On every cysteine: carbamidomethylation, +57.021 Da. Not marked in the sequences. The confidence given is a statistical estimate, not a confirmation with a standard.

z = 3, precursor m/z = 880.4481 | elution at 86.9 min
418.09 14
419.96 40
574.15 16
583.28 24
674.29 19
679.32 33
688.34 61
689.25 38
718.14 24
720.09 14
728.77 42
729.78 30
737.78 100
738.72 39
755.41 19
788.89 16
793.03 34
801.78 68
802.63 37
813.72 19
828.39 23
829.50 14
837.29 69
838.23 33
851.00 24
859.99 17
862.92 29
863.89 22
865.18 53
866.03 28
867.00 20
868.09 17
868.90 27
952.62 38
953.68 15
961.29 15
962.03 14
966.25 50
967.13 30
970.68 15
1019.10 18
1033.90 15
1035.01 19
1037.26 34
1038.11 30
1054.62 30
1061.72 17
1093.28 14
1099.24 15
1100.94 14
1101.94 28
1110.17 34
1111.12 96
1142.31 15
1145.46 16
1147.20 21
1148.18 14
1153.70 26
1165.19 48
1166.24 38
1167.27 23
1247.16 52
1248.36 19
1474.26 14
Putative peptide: VFTQPHYLQNFVQATFNALSADK (confidence 0.90)
Theoretical neutral mass: 2638.3180 Da
Precursor error: +1.7 ppm
Intensity explained: 41%
Cleavages seen: 9 of 22
Neutral mass: 2638.322 Da
Residues whose order the peaks leave open: V1-P5, H6-F11, N17-L19, S20-D22
Peak identities:
419.96	y4
574.15	y11-H2O 2+
583.28	y11 2+
688.34	b11 2+
718.14	y7
728.77	b12-H2O 2+
737.78	b12 2+
801.78	b13 2+
828.39	b14-H2O 2+
837.29	b14 2+
865.18	y8
866.03	y8 iso1
961.29	b16 2+
966.25	y9
967.13	y9 iso1
1033.90	y18 2+
1037.26	y10
1110.17	b19 2+
1247.16	b22 2+

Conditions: Digestion was done with trypsin. Note that fragmentation was by CID. Expect fragment mass errors of up to 0.5 m/z.